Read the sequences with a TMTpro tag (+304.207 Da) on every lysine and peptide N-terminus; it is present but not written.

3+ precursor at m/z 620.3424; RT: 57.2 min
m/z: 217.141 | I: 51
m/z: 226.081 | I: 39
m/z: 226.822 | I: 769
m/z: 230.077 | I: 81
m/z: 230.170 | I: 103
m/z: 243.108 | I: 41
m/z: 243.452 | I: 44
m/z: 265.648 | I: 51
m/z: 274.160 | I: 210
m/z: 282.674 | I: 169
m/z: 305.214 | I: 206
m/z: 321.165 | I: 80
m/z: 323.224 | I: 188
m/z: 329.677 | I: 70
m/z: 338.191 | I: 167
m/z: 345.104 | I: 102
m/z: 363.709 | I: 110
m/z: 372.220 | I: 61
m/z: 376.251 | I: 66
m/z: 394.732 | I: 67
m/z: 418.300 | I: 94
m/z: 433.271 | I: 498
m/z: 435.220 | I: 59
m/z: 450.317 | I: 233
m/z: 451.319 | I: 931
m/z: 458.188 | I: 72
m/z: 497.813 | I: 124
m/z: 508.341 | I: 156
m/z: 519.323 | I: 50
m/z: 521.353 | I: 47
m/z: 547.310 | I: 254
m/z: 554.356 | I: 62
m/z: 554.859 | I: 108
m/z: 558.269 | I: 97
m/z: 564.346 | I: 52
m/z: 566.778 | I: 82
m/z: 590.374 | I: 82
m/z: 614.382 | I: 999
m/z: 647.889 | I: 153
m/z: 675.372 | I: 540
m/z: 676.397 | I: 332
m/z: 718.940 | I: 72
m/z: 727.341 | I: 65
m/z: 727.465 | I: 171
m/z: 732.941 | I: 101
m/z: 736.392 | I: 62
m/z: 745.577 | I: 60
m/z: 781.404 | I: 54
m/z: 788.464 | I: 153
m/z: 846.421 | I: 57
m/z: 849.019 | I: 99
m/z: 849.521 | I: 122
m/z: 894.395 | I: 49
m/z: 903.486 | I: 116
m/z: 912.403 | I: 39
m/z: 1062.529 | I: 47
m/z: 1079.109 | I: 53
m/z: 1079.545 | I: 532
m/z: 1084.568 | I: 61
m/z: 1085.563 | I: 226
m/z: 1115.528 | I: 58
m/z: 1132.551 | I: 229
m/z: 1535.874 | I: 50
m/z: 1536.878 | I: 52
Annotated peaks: y1 = 451.319; y2 = 614.382; y3 = 727.465; b1 = 433.271; b2 = 547.310; b3 = 675.372; b4 = 788.464; b5 = 903.486; b7 = 1132.551; b7-NH3 = 1115.528; a2 = 519.323; int(DND) = 345.104; int(LDND) = 458.188; intact tag = 305.214
Shortlist: {"QNQLDNDLYK": "99%"}
Modifications: only the fixed ones
Formula: C69[13C]14H133N17[15N]4O26
Theoretical neutral mass: 1858.0082 Da
Error: -1.5 ppm
Cleavages seen: 8 of 9
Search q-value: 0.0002
Protein match: Uncharacterized protein (Bd2680, Q6MJT8)
Protein's organism: Bdellovibrio bacteriovorus
Order not shown by the fragments: N6-D7

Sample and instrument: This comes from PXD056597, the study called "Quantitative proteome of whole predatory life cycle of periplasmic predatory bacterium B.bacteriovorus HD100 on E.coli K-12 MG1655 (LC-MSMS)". Sample source (organism): Bdellovibrio bacteriovorus HD100. Experimental condition: strain: HD100 and K-12 MG1655; material: cell pellet; genotype: wild type; medium: Ca/HEPES buffer. Protease: trypsin. The data come from Orbitrap Fusion Lumos.